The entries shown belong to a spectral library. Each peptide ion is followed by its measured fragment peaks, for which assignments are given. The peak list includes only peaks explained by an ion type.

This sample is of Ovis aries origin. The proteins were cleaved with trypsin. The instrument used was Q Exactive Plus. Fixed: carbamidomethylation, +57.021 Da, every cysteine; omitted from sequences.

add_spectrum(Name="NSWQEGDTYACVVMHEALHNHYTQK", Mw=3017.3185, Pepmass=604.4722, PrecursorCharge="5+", x=[331.1419, 370.1527, 388.1611, 395.1390, 516.2180, 539.2809, 622.9629, 676.3461, 689.3334, 746.3533, 754.8539, 790.3841, 804.3925, 853.9252, 927.4421, 933.9391, 969.4648, 1040.5233, 1111.5610, 1240.6117], RelativeIntensity=[28, 21, 47, 27, 24, 30, 26, 27, 50, 100, 58, 52, 81, 37, 46, 31, 33, 25, 30, 29], ann=["int ACV", "b3-H2O+", "b3+", "int YAC", "b4+", "y4+", "y15+++", "y5+", "y11++", "y12-NH3++", "y12++", "y6+", "y13++", "y14++", "y7+", "y15++", "y16++", "y8+", "y9+", "y10+"])
Confidence in the match: 99%

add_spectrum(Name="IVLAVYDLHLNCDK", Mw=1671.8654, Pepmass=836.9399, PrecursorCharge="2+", x=[129.1023, 130.0863, 136.0755, 143.1177, 147.1128, 157.1335, 171.1125, 185.1288, 185.1647, 213.1595, 251.1030, 251.1496, 262.1390, 279.0974, 284.1968, 326.2434, 366.1777, 369.2866, 383.2653, 397.2805, 422.1702, 519.1866, 529.2392, 536.2130, 589.2684, 638.8040, 649.2962, 674.3229, 769.3273, 786.3549, 882.4155, 899.4401, 1014.4664, 1160.5101, 1177.5306, 1276.5984, 1347.6356, 1460.7230], RelativeIntensity=[9, 5, 15, 6, 10, 8, 5, 23, 85, 100, 11, 9, 7, 8, 34, 42, 7, 10, 10, 28, 13, 8, 12, 37, 9, 5, 37, 6, 6, 42, 5, 32, 28, 7, 51, 27, 27, 19], ann=["y1-H2O+", "y1-NH3+", "immonium Y", "int AV-CO", "y1+", "int LA-CO", "int AV", "int LA", "a2+", "b2+", "int YD-CO", "int LH", "y2+", "int YD", "int VLA", "b3+", "int DLH", "a4+", "int VLAV", "b4+", "y3+", "y4-NH3+", "int YDLH", "y4+", "y9++", "y10++", "y5+", "y11++", "y6-NH3+", "y6+", "y7-NH3+", "y7+", "y8+", "y9-NH3+", "y9+", "y10+", "y11+", "y12+"])
Confidence in the match: 99%

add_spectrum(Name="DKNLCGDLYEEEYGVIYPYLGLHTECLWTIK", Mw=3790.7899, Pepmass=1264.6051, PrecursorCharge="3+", x=[260.1964, 261.1235, 293.1129, 320.1601, 333.0852, 358.1719, 361.2454, 471.2550, 547.3215, 631.2887, 733.8063, 803.3352, 820.4445, 865.9456, 866.4497, 916.4188, 947.4750, 947.9797, 949.4826, 1050.5286, 1079.4817, 1187.5897, 1208.5193, 1300.6544, 1337.5717, 1357.6923, 1466.6077, 1470.7964, 1629.6667, 1633.8260, 1686.6943, 1712.8693, 1713.8594, 1730.8926, 1768.7399, 1785.7571, 1876.9255, 1893.9493, 1898.8474, 2007.0359, 2061.9065, 2163.1228], RelativeIntensity=[9, 15, 8, 7, 10, 9, 17, 16, 10, 10, 7, 19, 7, 15, 20, 15, 10, 16, 9, 26, 14, 33, 15, 9, 9, 42, 24, 17, 7, 12, 17, 9, 11, 100, 8, 20, 7, 39, 11, 17, 8, 9], ann=["y2+", "int YP", "int YE", "int YGV", "int CGD", "b3+", "y3+", "b4+", "y4+", "b5+", "b12++", "b7+", "y6+", "y14++", "y14++ isotope", "b8+", "y15++", "y15++ isotope", "y7+", "y8+", "b9+", "y9+", "b10+", "y10+", "b11+", "y11+", "b12+", "y12+", "b13+", "y13+", "b14+", "y14-H2O+", "y14-NH3+", "y14+", "b15-NH3+", "b15+", "y15-NH3+", "y15+", "b16+", "y16+", "b17+", "y18+"])
Confidence in the match: 99%